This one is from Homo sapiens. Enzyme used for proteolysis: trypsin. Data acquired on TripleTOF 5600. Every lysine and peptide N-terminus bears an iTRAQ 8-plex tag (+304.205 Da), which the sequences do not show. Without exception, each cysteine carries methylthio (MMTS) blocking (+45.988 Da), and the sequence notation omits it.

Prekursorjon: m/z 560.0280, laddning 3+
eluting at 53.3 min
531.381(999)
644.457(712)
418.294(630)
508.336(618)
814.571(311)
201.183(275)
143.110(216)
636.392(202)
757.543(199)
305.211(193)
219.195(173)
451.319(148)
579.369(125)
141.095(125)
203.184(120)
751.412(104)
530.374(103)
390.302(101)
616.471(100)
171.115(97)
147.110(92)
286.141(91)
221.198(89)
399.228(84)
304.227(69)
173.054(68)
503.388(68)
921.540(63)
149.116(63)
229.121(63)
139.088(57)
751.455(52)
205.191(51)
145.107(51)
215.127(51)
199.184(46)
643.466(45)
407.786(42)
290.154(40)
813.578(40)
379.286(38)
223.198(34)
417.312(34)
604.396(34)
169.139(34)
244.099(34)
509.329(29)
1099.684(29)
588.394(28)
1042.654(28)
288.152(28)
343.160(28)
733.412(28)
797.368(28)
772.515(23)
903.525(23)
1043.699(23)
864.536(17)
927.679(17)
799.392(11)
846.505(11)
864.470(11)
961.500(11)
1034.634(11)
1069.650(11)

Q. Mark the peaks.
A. int DG at 173.054, tag ion at 305.211, int GLDG at 343.160, a1 at 390.302, b1 at 418.294, y1 at 451.319, a2 at 503.388, y2 at 508.336, b2 at 531.381, y3 at 579.369, a3 at 616.471, y4 at 636.392, b3 at 644.457, y5-H2O at 733.412, y5 at 751.412, b4 at 757.543, b5 at 814.571, y6-H2O at 846.505, y7-H2O at 903.525, y7 at 921.540, y8 at 1034.634, b7 at 1042.654, b8 at 1099.684

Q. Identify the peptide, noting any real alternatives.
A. ILILGLDGAGK, probability 0.99